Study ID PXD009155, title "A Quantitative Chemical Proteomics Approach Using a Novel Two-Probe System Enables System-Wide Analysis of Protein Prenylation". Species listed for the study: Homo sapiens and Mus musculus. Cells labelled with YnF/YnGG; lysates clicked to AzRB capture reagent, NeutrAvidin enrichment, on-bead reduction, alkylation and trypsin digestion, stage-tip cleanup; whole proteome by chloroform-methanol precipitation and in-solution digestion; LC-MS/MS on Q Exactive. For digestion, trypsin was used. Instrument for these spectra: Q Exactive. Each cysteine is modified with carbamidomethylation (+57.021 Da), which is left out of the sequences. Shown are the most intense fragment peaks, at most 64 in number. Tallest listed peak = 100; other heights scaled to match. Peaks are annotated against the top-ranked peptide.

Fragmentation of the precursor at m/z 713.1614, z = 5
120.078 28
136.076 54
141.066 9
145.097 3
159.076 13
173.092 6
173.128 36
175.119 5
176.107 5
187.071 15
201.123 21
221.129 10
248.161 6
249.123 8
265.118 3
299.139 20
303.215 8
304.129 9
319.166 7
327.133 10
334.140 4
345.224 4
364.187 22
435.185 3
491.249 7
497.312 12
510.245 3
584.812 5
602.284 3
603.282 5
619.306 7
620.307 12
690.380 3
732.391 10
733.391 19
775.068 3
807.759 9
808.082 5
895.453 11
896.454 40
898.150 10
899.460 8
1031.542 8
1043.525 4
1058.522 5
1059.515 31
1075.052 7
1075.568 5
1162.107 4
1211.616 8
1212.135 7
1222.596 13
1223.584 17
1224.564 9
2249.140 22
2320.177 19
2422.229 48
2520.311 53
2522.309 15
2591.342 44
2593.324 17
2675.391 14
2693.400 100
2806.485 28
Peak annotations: 175.119 is y1, 303.215 is y2, 584.812 is y10^2+, 733.391 is y13^2+, 1075.052 is y19^2+, 2422.229 is y22, 1211.616 is y22^2+, 808.082 is y22^3+, 2693.400 is y25, 2806.485 is y26, 187.071 is b2, 334.140 is b3, 435.185 is b4, 2675.391 is y25-H2O, 1223.584 is b12-H2O, 159.076 is a2, 145.097 is int TA-CO, 173.092 is int TA, 173.128 is int VT-CO, 201.123 is int VT, 221.129 is int FT-CO, 249.123 is int FT, 265.118 is int TY, 136.076 is imm. Y
Possible sequences:
#1 GEFTGTYITAVTATSN(-nh3)EIKESPLHGTQNTINKR, probability 35%
Observed mass: 3560.771 Da